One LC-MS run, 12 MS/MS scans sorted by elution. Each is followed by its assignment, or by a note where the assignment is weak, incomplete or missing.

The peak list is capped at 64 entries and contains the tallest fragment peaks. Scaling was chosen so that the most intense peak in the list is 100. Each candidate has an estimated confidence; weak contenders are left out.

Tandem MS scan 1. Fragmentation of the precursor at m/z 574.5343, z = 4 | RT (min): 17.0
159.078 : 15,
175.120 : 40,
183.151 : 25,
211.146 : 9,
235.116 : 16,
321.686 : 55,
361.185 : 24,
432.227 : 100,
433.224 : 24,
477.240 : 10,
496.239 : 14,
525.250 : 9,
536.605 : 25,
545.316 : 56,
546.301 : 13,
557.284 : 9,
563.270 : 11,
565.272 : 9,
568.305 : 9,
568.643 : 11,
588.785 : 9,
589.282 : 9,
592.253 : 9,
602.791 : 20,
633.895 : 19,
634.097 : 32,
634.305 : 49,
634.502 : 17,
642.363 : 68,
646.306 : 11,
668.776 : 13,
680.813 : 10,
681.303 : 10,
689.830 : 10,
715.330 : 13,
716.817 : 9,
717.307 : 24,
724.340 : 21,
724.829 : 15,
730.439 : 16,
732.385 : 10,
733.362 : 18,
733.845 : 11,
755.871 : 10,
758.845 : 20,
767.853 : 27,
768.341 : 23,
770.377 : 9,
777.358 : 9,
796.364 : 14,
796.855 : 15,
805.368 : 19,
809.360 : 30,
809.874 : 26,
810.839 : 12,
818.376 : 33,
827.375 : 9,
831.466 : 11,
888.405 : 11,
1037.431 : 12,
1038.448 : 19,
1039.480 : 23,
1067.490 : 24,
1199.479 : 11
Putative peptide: IREEELC[+57.0215]HHSSSSTPLAADR [90%]
Cleavages seen: 9 of 19 | Taxon: Homo sapiens | Precursor neutral mass: 2294.108 Da
Peak labels: {"y1": 175.120, "y3": 361.185, "y4": 432.227, "y5": 545.316, "y6": 642.363, "y6²⁺": 321.686, "b8": 1067.490, "b9²⁺": 602.791, "b10²⁺": 646.306, "b11²⁺": 689.830, "b14²⁺": 827.375, "b8-H2O²⁺": 525.250, "b11-H2O²⁺": 680.813, "b11-NH3²⁺": 681.303, "b12-H2O²⁺": 724.340, "b12-NH3²⁺": 724.829, "b13-H2O²⁺": 767.853, "b13-NH3²⁺": 768.341, "b14-H2O²⁺": 818.376}

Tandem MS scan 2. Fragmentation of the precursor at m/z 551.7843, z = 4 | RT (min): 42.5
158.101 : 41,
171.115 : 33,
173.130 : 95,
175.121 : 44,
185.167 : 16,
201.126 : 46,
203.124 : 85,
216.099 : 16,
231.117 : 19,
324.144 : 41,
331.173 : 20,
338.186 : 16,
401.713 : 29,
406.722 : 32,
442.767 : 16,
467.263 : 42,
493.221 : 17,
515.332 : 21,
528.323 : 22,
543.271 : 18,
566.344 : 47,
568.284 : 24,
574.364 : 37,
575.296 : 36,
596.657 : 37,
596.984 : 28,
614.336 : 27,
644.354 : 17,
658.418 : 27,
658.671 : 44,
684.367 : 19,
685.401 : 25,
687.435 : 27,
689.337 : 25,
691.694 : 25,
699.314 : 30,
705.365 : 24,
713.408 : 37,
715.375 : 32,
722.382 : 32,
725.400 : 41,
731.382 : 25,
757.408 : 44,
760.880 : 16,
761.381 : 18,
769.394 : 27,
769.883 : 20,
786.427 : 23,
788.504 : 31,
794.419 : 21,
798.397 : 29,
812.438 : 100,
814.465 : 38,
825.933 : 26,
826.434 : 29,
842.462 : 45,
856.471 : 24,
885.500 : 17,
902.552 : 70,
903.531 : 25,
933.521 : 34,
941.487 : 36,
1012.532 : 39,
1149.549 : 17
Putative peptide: MVADHLQFLHAEC[+57.0215]HNIIR [90%]
Cleavages seen: 11 of 17 | Taxon: Homo sapiens | Precursor neutral mass: 2203.108 Da
Peak labels: {"y1": 175.121, "y4": 515.332, "y6": 812.438, "y6²⁺": 406.722, "y7": 941.487, "y9": 1149.549, "y9²⁺": 575.296, "y11²⁺": 705.365, "y12²⁺": 769.394, "y13²⁺": 825.933, "y14³⁺": 596.657, "y16³⁺": 658.671, "y17³⁺": 691.694, "b2": 231.117, "y12-NH3²⁺": 760.880, "a2": 203.124, "y12-NH3²⁺ 13C": 761.381, "y13²⁺ 13C": 826.434}

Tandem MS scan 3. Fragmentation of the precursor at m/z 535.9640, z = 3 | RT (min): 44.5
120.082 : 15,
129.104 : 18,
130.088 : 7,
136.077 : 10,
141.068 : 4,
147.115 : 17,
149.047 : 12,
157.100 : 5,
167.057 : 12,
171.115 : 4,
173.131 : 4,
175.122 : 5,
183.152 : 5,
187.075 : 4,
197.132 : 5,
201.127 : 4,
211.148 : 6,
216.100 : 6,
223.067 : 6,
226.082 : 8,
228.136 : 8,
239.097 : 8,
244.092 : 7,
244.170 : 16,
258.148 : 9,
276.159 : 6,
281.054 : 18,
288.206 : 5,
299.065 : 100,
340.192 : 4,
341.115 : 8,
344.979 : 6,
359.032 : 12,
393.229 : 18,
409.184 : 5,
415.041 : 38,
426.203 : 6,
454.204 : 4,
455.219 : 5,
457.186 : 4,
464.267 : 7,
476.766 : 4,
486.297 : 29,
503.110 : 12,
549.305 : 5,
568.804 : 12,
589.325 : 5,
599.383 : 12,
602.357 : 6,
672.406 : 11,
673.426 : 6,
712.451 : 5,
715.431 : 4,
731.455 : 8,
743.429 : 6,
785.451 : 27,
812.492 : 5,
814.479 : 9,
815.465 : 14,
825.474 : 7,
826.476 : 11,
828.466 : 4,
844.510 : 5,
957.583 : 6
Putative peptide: NELLPSHPLELSEK [90%]
Cleavages seen: 6 of 13 | Taxon: Homo sapiens | Precursor neutral mass: 1604.870 Da
Peak labels: {"y1": 147.115, "y2": 276.159, "y7": 815.465, "y8²⁺": 476.766, "y10²⁺": 568.804, "b2": 244.092, "y1-H2O": 129.104, "y1-NH3": 130.088, "y2-H2O": 258.148, "b2-H2O": 226.082, "b5-H2O": 549.305, "a2": 216.100}

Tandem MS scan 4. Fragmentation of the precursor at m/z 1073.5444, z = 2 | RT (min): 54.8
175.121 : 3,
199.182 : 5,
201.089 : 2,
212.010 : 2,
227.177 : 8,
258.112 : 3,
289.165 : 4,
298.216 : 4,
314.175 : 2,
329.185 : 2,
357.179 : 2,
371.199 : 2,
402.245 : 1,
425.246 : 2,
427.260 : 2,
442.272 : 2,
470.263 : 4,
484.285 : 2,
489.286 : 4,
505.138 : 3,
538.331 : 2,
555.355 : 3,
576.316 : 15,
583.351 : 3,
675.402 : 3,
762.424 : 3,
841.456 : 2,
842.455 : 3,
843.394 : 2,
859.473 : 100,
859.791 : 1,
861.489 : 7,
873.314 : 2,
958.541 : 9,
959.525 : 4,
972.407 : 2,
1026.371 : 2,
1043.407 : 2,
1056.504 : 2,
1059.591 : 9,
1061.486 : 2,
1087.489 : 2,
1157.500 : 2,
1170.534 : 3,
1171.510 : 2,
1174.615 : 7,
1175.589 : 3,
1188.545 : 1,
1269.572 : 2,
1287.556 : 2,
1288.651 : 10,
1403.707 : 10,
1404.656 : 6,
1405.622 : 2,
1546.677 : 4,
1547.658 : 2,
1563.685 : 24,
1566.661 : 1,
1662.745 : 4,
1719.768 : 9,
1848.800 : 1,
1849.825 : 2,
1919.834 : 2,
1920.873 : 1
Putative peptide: LLAEGVC[+57.0215]DNDTVPSVSSINR [99%]
Cleavages seen: 17 of 19 | Taxon: Homo sapiens | Precursor neutral mass: 2145.074 Da
Peak labels: {"y1": 175.121, "y2": 289.165, "y3": 402.245, "y4": 489.286, "y5": 576.316, "y7": 762.424, "y8": 859.473, "y9": 958.541, "y10": 1059.591, "y11": 1174.615, "y12": 1288.651, "y13": 1403.707, "b2": 227.177, "b3": 298.216, "b4": 427.260, "b5": 484.285, "b6": 583.351, "b10": 1087.489, "b11": 1188.545, "y8-H2O": 841.456, "y8-NH3": 842.455, "y14-NH3": 1546.677, "b11-H2O": 1170.534, "b11-NH3": 1171.510, "b12-H2O": 1269.572, "a2": 199.182, "a6": 555.355, "internal AE": 201.089, "internal AEG": 258.112, "internal LAE": 314.175, "internal AEGV": 357.179, "internal LAEG": 371.199, "internal C[+57.0215]DND": 505.138}

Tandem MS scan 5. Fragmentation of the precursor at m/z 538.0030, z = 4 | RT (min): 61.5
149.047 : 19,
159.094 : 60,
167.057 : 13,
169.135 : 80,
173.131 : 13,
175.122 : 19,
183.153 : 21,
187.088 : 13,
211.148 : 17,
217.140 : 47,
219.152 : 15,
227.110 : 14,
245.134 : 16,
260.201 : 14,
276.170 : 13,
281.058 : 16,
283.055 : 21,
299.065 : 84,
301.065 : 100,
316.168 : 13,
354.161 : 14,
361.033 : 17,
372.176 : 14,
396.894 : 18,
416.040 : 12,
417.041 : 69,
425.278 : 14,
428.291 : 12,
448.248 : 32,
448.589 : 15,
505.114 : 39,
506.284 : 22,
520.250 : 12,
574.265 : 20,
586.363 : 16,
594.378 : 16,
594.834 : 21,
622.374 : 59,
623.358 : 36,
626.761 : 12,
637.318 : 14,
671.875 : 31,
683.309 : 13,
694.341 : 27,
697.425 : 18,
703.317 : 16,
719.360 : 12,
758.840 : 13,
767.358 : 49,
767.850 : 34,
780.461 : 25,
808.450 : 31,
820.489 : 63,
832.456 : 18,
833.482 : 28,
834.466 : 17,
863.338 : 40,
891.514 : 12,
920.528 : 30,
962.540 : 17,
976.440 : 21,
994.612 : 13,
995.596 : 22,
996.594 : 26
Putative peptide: LMFSHPAFNQLC[+57.0215]EHMMR [90%]
Cleavages seen: 8 of 16 | Taxon: Homo sapiens | Precursor neutral mass: 2147.983 Da
Peak labels: {"y1": 175.122, "y4": 574.265, "y5": 703.317, "y6": 863.338, "y7": 976.440, "y10²⁺": 683.309, "y12²⁺": 767.358, "b2": 245.134, "y12-NH3²⁺": 758.840, "a2": 217.140}

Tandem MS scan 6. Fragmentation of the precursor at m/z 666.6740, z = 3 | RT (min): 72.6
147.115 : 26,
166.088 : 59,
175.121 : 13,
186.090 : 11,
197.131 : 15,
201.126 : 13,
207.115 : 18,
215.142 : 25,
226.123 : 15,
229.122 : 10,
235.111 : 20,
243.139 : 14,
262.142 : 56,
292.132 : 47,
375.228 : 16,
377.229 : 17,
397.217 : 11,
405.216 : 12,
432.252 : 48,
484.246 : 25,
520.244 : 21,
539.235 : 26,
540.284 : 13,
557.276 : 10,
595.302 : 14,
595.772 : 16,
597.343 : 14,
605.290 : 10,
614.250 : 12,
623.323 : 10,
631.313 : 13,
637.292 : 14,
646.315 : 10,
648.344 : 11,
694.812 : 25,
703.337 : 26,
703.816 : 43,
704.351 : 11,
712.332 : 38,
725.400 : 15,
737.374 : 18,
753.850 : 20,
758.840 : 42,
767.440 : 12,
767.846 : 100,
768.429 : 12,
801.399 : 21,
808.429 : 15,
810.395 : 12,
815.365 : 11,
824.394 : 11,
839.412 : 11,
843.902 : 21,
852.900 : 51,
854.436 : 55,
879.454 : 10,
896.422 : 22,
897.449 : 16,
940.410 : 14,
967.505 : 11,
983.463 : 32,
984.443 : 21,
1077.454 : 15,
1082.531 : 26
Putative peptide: ELTTEIDNNIEQISSYK via the M+1 peak [75%]
Precursor neutral mass: 1997.000 Da (M+1 peak)
Peak labels: {"y1": 147.115, "y3": 397.217, "y4": 484.246, "y5": 597.343, "y6": 725.400, "y7": 854.436, "y8": 967.505, "y16³⁺": 623.323, "b2": 243.139, "a2": 215.142}

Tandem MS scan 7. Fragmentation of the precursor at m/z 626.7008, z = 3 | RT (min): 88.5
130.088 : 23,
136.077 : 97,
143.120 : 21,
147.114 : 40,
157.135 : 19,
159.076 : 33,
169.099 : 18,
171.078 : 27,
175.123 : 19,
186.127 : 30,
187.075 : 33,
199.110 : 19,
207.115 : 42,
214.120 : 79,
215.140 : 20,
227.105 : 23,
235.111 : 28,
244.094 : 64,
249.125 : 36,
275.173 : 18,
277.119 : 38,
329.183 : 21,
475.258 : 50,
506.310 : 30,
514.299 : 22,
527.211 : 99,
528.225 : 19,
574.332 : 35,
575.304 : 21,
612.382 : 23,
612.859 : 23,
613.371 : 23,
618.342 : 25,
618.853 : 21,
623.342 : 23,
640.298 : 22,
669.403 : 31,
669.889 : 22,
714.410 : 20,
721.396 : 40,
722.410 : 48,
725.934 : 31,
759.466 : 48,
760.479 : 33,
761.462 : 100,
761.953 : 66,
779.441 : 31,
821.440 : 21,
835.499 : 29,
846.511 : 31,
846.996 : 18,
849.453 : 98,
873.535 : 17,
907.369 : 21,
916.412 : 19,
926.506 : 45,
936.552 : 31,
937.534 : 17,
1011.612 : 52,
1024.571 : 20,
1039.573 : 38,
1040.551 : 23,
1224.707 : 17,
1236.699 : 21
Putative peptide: DAGIALLSITHRPSLWK [90%]
Cleavages seen: 8 of 16 | Taxon: Homo sapiens | Precursor neutral mass: 1877.081 Da
Peak labels: {"y1": 147.114, "y8": 1024.571, "y10": 1224.707, "y10²⁺": 612.859, "y11²⁺": 669.403, "y12²⁺": 725.934, "y13²⁺": 761.462, "y15²⁺": 846.511, "b2": 187.075, "b3": 244.094, "y1-NH3": 130.088, "b10-H2O": 937.534, "a2": 159.076}
Probable co-eluting peptide: EFLPEGQDIGAFVAEQK, charge 3, m/z 626.66; its peaks: y2 275.173, b2 277.119, y4 475.258, y6 721.396, y8 849.453, b8 916.412

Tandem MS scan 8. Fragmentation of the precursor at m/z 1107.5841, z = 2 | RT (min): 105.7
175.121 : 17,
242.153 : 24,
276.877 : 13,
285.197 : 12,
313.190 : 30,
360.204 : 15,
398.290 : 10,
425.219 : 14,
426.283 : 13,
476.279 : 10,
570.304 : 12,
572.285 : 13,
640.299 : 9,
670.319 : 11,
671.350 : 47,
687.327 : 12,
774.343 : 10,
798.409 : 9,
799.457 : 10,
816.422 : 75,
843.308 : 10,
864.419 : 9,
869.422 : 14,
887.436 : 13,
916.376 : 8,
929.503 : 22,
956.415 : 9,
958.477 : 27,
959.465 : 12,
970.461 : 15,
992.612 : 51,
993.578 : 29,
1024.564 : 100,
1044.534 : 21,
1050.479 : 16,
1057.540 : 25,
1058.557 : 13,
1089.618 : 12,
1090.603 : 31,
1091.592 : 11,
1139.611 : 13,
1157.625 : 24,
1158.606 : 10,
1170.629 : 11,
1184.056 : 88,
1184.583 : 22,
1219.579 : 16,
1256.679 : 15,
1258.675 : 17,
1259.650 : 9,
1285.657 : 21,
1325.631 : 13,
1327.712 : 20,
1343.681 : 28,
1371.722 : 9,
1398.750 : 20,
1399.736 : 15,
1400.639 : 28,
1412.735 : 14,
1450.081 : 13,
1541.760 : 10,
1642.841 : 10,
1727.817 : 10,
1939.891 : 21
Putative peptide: SVTHFDSLAVIDIPGADTLDK [99%]
Cleavages seen: 11 of 20 | Taxon: Homo sapiens | Precursor neutral mass: 2213.154 Da
Peak labels: {"y4": 476.279, "y8": 816.422, "y9": 929.503, "y10": 1044.534, "y11": 1157.625, "y12": 1256.679, "y13": 1327.712, "y16": 1642.841, "b4": 425.219, "b5": 572.285, "b6": 687.327, "b7": 774.343, "b8": 887.436, "b9": 958.477, "b10": 1057.540, "b11": 1170.629, "b12": 1285.657, "b13": 1398.750, "y8-H2O": 798.409, "y11-H2O": 1139.611, "y11-H2O²⁺": 570.304, "b8-H2O": 869.422}

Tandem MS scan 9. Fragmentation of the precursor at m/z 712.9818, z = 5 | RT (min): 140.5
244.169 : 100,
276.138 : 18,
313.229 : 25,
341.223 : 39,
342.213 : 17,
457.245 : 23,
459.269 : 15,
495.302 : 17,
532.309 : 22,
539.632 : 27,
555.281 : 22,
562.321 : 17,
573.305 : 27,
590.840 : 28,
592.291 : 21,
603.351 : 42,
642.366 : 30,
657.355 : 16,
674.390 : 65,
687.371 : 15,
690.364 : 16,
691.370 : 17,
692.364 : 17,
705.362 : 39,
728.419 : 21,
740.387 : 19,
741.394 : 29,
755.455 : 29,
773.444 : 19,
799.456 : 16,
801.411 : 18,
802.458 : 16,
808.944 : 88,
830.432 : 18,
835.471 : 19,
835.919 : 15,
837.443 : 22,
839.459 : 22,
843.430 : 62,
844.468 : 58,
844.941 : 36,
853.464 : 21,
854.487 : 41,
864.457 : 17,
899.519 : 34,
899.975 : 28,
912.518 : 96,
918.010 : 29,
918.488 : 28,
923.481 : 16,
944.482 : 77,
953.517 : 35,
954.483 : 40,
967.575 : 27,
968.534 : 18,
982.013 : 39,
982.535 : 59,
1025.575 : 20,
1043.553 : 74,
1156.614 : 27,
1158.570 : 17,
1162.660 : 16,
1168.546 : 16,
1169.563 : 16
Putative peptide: AAETTVVEVEEIVDIGAFAPEDIHIPQIYVHR [90%]
Cleavages seen: 7 of 31 | Taxon: Homo sapiens | Precursor neutral mass: 3559.873 Da
Peak labels: {"y7": 912.518, "y9": 1162.660, "y13²⁺": 808.944, "y13³⁺": 539.632, "y14²⁺": 844.468, "y16²⁺": 953.517, "b8": 801.411, "b11": 1158.570, "b6-H2O": 555.281, "internal GAF": 276.138}

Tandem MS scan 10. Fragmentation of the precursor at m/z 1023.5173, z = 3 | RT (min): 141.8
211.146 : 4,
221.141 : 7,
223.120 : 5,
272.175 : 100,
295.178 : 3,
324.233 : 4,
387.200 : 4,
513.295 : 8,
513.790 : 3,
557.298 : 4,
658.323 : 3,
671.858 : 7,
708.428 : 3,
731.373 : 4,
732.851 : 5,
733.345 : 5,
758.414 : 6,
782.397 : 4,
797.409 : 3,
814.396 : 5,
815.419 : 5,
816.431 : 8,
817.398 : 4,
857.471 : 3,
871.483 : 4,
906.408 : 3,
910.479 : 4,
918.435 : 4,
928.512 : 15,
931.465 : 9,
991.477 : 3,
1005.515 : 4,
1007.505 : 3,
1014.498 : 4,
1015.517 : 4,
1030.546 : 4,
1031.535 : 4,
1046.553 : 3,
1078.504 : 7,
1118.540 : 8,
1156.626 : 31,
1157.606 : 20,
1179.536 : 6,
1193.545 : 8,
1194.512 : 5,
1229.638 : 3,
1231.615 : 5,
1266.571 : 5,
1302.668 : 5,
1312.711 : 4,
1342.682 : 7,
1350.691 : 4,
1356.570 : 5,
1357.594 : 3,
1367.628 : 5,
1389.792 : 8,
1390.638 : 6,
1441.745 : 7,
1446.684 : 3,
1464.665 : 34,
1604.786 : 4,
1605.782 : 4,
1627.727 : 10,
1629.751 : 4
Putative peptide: IPIIVGDYGPMWVYPTSTFDC[+57.0215]VVADPR [99%]
Cleavages seen: 16 of 26 | Taxon: Homo sapiens | Precursor neutral mass: 3067.530 Da
Peak labels: {"y2": 272.175, "y3": 387.200, "y5": 557.298, "y9": 1078.504, "y10": 1179.536, "y11": 1266.571, "y12": 1367.628, "y13": 1464.665, "y13²⁺": 732.851, "y14": 1627.727, "b2": 211.146, "b3": 324.233, "b7": 708.428, "b8": 871.483, "b9": 928.512, "b11": 1156.626, "b12": 1342.682, "b13": 1441.745, "y13-H2O": 1446.684}

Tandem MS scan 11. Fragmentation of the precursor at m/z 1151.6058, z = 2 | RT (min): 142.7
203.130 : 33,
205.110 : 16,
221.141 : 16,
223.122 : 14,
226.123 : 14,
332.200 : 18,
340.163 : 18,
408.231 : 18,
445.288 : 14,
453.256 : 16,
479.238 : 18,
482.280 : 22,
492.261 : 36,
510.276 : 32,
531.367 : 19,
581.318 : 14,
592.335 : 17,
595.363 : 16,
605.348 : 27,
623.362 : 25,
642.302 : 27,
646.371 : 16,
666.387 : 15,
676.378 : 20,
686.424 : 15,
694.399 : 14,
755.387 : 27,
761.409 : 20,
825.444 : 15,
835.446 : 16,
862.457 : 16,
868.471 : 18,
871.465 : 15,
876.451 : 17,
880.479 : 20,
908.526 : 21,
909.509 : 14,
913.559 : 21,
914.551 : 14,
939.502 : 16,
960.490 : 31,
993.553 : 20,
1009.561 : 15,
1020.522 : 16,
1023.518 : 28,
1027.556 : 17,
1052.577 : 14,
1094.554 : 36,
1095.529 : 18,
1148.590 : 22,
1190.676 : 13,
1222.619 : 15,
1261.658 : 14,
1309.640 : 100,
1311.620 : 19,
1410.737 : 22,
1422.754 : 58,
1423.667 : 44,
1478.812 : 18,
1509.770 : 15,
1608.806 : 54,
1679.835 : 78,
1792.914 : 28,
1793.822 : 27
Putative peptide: GLGGPGAIAWISQAFDDDSALLK [90%]
Cleavages seen: 12 of 22 | Taxon: Homo sapiens | Precursor neutral mass: 2301.197 Da
Peak labels: {"y5": 531.367, "y6": 646.371, "y7": 761.409, "y8": 876.451, "y9": 1023.518, "y10": 1094.554, "y11": 1222.619, "y12": 1309.640, "y13": 1422.754, "y14": 1608.806, "y15": 1679.835, "y16": 1792.914, "b7": 510.276, "b8": 623.362, "b9": 694.399, "b10": 880.479, "b11": 993.553, "b7-H2O": 492.261, "b8-H2O": 605.348, "b9-H2O": 676.378, "b10-H2O": 862.457, "b14-H2O": 1261.658, "a7": 482.280, "a8": 595.363, "internal PGA": 226.123}

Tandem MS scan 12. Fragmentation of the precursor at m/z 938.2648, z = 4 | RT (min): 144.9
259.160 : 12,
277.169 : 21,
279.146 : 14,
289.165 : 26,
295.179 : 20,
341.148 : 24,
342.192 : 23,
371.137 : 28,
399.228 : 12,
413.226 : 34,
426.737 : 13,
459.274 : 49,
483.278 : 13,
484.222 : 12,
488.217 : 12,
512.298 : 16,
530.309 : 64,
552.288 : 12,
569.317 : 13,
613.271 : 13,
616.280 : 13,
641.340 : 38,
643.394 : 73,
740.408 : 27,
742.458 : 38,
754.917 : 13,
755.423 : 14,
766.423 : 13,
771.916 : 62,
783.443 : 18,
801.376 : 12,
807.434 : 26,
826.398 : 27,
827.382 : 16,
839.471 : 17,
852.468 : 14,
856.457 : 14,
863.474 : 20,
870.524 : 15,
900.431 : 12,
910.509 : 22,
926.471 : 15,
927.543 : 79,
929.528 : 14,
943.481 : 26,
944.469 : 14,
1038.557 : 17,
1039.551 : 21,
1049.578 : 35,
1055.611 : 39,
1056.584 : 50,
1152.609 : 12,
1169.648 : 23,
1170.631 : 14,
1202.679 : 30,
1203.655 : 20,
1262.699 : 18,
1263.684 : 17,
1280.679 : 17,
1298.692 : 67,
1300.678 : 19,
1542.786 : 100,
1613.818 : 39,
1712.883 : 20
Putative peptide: QALANATLC[+57.0215]ILEPIMAVEVVAPNEFQGQVIAGINR [90%]
Cleavages seen: 16 of 34 | Taxon: Homo sapiens | Precursor neutral mass: 3749.030 Da
Peak labels: {"y2": 289.165, "y4": 459.274, "y5": 530.309, "y6": 643.394, "y7": 742.458, "y8": 870.524, "y9": 927.543, "y10": 1055.611, "y11": 1202.679, "y14²⁺": 771.916, "y15²⁺": 807.434, "b6": 569.317, "b8": 783.443, "b9": 943.481, "b11": 1169.648, "b12": 1298.692, "y9-NH3": 910.509, "b3-H2O": 295.179, "b6-NH3": 552.288, "b8-NH3": 766.423, "b10-H2O": 1038.557, "b10-NH3": 1039.551, "b11-NH3": 1152.609, "b12-H2O": 1280.679, "internal PNE": 341.148, "internal AVEV": 399.228, "internal PIMA": 413.226, "internal PNEF": 488.217, "internal PIMAV": 512.298, "internal PNEFQ": 616.280, "internal PIMAVE": 641.340}

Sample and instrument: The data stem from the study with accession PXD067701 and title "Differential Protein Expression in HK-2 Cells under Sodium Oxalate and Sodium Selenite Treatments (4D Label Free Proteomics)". The sample was obtained from Homo sapiens. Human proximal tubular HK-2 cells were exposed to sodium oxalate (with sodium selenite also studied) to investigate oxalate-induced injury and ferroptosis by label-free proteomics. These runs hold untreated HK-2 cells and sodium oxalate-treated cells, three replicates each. Enzyme: trypsin. Acquisition: HCD on Q Exactive.